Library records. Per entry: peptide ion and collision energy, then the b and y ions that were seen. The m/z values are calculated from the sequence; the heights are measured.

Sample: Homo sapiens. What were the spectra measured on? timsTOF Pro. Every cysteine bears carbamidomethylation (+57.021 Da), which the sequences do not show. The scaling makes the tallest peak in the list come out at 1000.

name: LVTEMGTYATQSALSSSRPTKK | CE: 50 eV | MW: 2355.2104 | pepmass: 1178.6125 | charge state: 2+
Product m/z|Rel. Int.|ion
890.5054|1000|y8
473.3082|641|y4
443.2500|446|b4
895.4230|391|b8
1289.7172|272|y12
716.4413|228|y6
1074.6266|130|y10
1461.8020|130|y14
732.3597|109|b7
1161.6586|109|y11

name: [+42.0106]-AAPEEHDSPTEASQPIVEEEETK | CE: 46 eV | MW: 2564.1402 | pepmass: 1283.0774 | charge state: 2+
Product m/z|Rel. Int.|ion
377.2031|1000|y3
1073.5361|892|y9
1077.4484|757|b10
879.3479|622|b8
677.2889|595|b6
635.2883|406|y5
792.3159|270|b7

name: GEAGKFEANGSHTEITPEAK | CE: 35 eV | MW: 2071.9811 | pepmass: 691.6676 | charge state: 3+
Product m/z|Rel. Int.|ion
585.2935|1000|y11++
815.8890|1000|y15++
643.7916|936|b13++
513.2667|897|y9++
708.3129|782|b14++
764.8550|705|b15++
888.4673|692|y8
642.3149|680|y12++
444.2453|667|y4
787.4196|667|y7
928.4265|641|b18++
879.9365|551|y16++
961.4374|526|b10
443.2249|359|b5
590.2933|346|b6
658.3770|295|y6
677.8335|141|y13++
1025.5262|141|y9

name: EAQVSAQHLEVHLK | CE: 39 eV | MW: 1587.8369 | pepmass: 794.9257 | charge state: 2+
Product m/z|Rel. Int.|ion
625.3668|1000|y5
515.2460|800|b5
260.1969|789|y2
875.5098|656|y7
496.3242|622|y4
738.4509|567|y6
329.1456|522|b3
1093.5272|500|b10
397.2558|478|y3
851.4006|278|b8
428.2140|256|b4
1003.5684|244|y8
1074.6055|233|y9
964.4847|111|b9
1161.6375|111|y10

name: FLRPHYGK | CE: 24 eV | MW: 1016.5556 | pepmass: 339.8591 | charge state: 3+
Product m/z|Rel. Int.|ion
435.7509|1000|y7++
204.1343|773|y2
379.2088|691|y6++
417.2609|598|b3
757.4104|546|y6
367.1976|464|y3
651.3726|227|b5
504.2565|103|y4
601.3093|103|y5

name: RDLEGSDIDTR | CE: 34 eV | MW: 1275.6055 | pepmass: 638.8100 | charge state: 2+
Product m/z|Rel. Int.|ion
276.1666|1000|y2
1001.4534|685|b9
773.3424|577|b7
504.2776|219|y4
619.3046|184|y5
1102.5011|175|b10
272.1353|169|b2
514.2620|146|b4
1120.5117|143|y10
571.2834|140|b5
391.1936|128|y3
658.3155|90|b6
886.4265|76|b8
763.3581|35|y7
892.4007|32|y8

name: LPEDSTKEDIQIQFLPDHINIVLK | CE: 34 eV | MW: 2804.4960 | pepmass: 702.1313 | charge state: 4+
Product m/z|Rel. Int.|ion
654.8873|1000|y11++
340.1867|811|b3
699.4763|621|y6
260.1969|568|y2
839.4880|568|y14++
749.3752|537|b13++
775.4587|516|y13++
628.8039|484|b11++
524.8111|411|y9++
771.3883|326|b7
1048.6150|263|y9
1128.5419|242|b10
836.5353|137|y7

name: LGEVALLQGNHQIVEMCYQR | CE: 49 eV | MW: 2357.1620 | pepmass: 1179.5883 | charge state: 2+
Product m/z|Rel. Int.|ion
1472.8220|1000|b14
696.4291|891|b7
300.1554|688|b3
824.4876|688|b8
583.3450|656|b6
757.3120|625|y5
626.2715|609|y4
1373.7535|594|b13
399.2238|484|b4
303.1775|391|y2
470.2609|375|b5
886.3546|328|y6
1534.6890|328|y12
985.4230|312|y7
1098.5071|172|y8
1260.6696|156|b12

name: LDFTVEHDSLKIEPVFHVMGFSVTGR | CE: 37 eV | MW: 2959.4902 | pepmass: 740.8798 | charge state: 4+
Product m/z|Rel. Int.|ion
723.3784|1000|y7
854.4189|787|y8
902.4824|449|y16++
862.4487|403|b15++
229.1183|343|b2
1004.5124|324|b17++
764.3881|319|b13++
717.3715|315|y13++
935.9829|306|b16++
957.4312|306|b8
643.3248|278|b11++
781.8928|278|y14++
699.8668|264|b12++
576.3028|236|b5
333.1881|231|y3
705.3454|227|b6
1002.5404|227|y18++
953.4873|222|y9
838.4349|218|y15++
1193.1046|208|y21++
666.3569|204|y6
479.2193|176|b8++
1562.7784|167|y14
619.3110|139|y11++
842.4043|120|b7
1128.5834|111|y20++
545.7767|107|y10++
1285.6423|107|b11
477.2344|102|b4
477.2473|102|y9++
519.2885|102|y5
1090.5463|102|y10
1044.4633|97|b9
432.2565|51|y4